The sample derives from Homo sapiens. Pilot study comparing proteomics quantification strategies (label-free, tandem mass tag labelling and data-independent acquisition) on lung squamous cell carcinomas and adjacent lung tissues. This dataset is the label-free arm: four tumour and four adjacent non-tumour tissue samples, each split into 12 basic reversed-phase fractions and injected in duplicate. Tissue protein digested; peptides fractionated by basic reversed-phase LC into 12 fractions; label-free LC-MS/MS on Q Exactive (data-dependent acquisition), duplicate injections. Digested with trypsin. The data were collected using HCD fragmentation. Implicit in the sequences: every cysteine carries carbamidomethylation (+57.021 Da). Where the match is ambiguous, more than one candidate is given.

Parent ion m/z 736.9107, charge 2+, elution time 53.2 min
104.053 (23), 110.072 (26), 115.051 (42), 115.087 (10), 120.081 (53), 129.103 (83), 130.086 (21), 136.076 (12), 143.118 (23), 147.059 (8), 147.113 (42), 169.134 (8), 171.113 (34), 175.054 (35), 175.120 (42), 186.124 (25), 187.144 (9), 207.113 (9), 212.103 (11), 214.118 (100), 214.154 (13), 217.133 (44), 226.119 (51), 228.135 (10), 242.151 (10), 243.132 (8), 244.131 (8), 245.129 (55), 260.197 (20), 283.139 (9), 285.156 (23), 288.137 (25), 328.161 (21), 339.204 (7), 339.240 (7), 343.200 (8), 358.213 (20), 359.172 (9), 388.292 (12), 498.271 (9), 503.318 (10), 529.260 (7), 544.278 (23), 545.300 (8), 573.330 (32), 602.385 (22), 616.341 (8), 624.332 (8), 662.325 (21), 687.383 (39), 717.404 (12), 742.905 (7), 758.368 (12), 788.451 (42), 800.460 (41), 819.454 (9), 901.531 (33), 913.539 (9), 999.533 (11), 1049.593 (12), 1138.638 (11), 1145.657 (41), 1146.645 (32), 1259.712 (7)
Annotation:
m/z 115.051: b1
m/z 120.081: F immonium
m/z 129.103: y1-H2O
m/z 130.086: y1-NH3
m/z 147.113: y1
m/z 186.124: a2
m/z 214.118: b2
m/z 260.197: y2
m/z 328.161: b3
m/z 343.200: int. VDK
m/z 358.213: int. PFL
m/z 359.172: int. NPF
m/z 388.292: y3
m/z 503.318: y4
m/z 544.278: int. PFLAD
m/z 573.330: y10++
m/z 602.385: y5
m/z 788.451: y7
m/z 901.531: y8
m/z 1145.657: y10
m/z 1259.712: y11
Best candidate: [+43.0058]-AVNPFLADVDKLK
Confidence: firm
Monoisotopic mass: 1471.8035 Da | Cleavages seen: 10 of 12 | Species: Homo sapiens | Measured neutral mass: 1471.807 Da